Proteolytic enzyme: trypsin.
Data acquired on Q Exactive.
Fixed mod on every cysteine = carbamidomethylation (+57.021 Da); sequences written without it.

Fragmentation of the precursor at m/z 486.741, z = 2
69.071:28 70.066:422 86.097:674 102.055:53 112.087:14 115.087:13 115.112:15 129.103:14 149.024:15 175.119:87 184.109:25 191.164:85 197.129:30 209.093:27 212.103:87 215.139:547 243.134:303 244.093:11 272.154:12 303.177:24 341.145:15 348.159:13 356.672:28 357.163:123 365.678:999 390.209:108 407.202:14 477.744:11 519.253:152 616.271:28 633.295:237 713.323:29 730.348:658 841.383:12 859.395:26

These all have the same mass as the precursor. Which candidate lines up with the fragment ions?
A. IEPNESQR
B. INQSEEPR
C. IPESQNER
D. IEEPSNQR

A, IEPNESQR. b and y ions with a match: 9 for A, 2 for B, 3 for C and 6 for D.

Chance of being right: 99%
Fragment matches:
- y1, 175.119
- y2, 303.177
- y3, 390.209
- y4, 519.253
- y5, 633.295
- y6, 730.348
- y6++, 365.678
- y7, 859.395
- b2, 243.134
- y5-NH3, 616.271
- y6-NH3, 713.323
- y6-H2O++, 356.672
- y6-NH3++, 357.163
- y7-H2O, 841.383
- a2, 215.139
- internal PN-CO, 184.109
- internal PN, 212.103
- internal NE, 244.093
- internal EPN, 341.145
- immonium P, 70.066
- immonium L/I, 86.097
- immonium E, 102.055
- immonium R-NH3, 112.087